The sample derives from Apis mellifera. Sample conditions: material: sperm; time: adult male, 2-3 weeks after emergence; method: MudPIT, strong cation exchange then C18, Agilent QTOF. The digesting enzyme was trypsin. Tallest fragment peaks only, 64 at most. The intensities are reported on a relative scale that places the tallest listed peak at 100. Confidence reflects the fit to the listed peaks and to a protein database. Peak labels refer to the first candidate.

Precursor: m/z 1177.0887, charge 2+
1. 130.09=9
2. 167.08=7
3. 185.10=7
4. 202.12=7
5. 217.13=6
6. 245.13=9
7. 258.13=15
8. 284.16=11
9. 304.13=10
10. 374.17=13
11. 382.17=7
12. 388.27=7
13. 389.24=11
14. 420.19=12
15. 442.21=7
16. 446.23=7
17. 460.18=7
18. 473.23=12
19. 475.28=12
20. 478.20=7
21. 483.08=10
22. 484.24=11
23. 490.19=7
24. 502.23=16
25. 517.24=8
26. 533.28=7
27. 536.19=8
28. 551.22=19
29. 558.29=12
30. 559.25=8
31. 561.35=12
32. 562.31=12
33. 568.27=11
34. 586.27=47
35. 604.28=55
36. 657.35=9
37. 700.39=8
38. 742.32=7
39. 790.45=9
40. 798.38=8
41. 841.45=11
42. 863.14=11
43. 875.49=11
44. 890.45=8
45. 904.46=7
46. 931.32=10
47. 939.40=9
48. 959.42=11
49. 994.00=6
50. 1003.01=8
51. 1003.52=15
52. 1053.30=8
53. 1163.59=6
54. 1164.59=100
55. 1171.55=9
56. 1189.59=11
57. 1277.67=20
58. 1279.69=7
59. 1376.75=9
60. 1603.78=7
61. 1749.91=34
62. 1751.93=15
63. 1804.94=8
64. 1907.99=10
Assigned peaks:
388.27: y3 +LQK
475.28: y4 +S
562.31: y5 +S
790.45: y7 +N[Deamidated]L
904.46: y8 +N
1164.59: y10 +PY
1277.67: y11 +I
1376.75: y12 +V
1749.91: y15 +PFE
1907.99: y17 +SA
1003.01: y18(2+) +P
604.28: b7
1189.59: b12
130.09: y1-17
994.00: y18-18(2+)
586.27: b7-18
959.42: b10-18
1171.55: b12-18
245.13: internal PF
374.17: internal PFE
490.19: internal PYNN[Deamidated]
1003.52: y18(2+) isotope
Candidate: GFGSPSAPFEVIPYNN[Deamidated]LSSLQK (prob. 0.80); alternatively GFGSPSAPFEVIPYN[Deamidated]NLSSLQK (prob. 0.15)
Too few site-determining ions to place the modification firmly.
Source protein: Ornithine aminotransferase, mitochondrial (410582, A0A7M7IW91)
Neutral mass: 2352.163 Da